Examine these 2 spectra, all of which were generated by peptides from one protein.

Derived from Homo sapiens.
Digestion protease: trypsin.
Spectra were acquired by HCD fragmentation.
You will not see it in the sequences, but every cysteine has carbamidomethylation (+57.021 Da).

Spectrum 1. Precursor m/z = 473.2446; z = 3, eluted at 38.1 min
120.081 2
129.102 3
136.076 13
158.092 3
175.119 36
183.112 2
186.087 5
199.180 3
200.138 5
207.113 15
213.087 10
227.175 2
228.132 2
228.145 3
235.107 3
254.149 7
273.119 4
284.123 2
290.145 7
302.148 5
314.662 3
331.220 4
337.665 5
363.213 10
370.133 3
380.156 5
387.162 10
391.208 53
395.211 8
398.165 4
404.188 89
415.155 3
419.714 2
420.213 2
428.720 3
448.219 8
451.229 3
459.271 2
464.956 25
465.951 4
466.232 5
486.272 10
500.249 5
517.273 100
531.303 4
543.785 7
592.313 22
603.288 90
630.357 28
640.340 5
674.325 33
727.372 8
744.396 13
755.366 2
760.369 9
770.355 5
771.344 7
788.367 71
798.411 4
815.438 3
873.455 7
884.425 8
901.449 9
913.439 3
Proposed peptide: RAYPDANLLNDR, secure
Interpreted peaks:
120.081 2 ?
129.102 3 ?
136.076 13 Imm-Y
158.092 3 y1-NH3
175.119 36 y1
183.112 2 ?
186.087 5 AN internal
199.180 3 LL-CO internal
200.138 5 NL-CO internal
207.113 15 AY-CO internal
213.087 10 PD internal
227.175 2 LL internal
228.132 2 NL internal
228.145 3 b2
235.107 3 AY internal
254.149 7 ?
273.119 4 y2-NH3
284.123 2 PDA internal
290.145 7 y2
302.148 5 b5++
314.662 3 ?
331.220 4 ?
337.665 5 b6++
363.213 10 a3
370.133 3 ?
380.156 5 ?
387.162 10 y3-NH3
391.208 53 b3
395.211 8 ?
398.165 4 PDAN internal
404.188 89 y3
415.155 3 ?
419.714 2 ?
420.213 2 ?
428.720 3 ?
448.219 8 ?
451.229 3 b8++
459.271 2 ?
464.956 25 ?
465.951 4 ?
466.232 5 ?
486.272 10 ?
500.249 5 y4-NH3
517.273 100 y4
531.303 4 ?
543.785 7 ?
592.313 22 ?
603.288 90 b5
630.357 28 y5
640.340 5 ?
674.325 33 b6
727.372 8 y6-NH3
744.396 13 y6
755.366 2 ?
760.369 9 a7
770.355 5 b7-H2O
771.344 7 b7-NH3
788.367 71 b7
798.411 4 y7-NH3
815.438 3 y7
873.455 7 a8
884.425 8 b8-NH3
901.449 9 b8
913.439 3 y8-NH3

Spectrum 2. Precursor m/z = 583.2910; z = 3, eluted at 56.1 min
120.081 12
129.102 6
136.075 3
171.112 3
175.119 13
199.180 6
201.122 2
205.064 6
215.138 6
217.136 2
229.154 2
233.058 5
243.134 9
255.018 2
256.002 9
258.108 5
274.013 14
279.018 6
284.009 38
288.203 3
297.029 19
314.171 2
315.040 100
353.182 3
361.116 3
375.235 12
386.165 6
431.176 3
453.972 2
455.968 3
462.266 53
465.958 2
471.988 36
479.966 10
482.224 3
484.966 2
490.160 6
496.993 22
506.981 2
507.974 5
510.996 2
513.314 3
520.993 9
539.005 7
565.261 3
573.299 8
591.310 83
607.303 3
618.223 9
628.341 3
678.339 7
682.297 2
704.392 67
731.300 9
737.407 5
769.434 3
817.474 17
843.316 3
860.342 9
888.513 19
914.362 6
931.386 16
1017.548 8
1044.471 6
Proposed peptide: ACQ[+0.9840]EQIEALLESSLR, secure
Interpreted peaks:
120.081 12 ?
129.102 6 ?
136.075 3 ?
171.112 3 ?
175.119 13 y1
199.180 6 ?
201.122 2 SL internal
205.064 6 ?
215.138 6 IE-CO internal
217.136 2 ?
229.154 2 ?
233.058 5 ?
243.134 9 IE internal
255.018 2 ?
256.002 9 ?
258.108 5 EQ internal
274.013 14 ?
279.018 6 ?
284.009 38 ?
288.203 3 y2
297.029 19 ?
314.171 2 IEA internal
315.040 100 ?
353.182 3 ?
361.116 3 b3
375.235 12 y3
386.165 6 ?
431.176 3 ?
453.972 2 ?
455.968 3 ?
462.266 53 y4
465.958 2 ?
471.988 36 ?
479.966 10 ?
482.224 3 ?
484.966 2 ?
490.160 6 b4
496.993 22 ?
506.981 2 ?
507.974 5 ?
510.996 2 ?
513.314 3 ?
520.993 9 ?
539.005 7 ?
565.261 3 ?
573.299 8 y5-H2O
591.310 83 y5
607.303 3 ?
618.223 9 b5
628.341 3 ?
678.339 7 ?
682.297 2 ?
704.392 67 y6
731.300 9 b6
737.407 5 ?
769.434 3 ?
817.474 17 y7
843.316 3 b7-NH3
860.342 9 b7
888.513 19 y8
914.362 6 b8-NH3
931.386 16 b8
1017.548 8 y9
1044.471 6 b9

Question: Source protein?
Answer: G1/S-specific cyclin-D1 (CCND1, P24385).

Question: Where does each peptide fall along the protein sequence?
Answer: RAYPDANLLNDR (15-26), ACQEQIEALLESSLR (246-260).

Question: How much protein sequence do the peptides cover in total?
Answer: 27 of 295 amino acid residues (9%).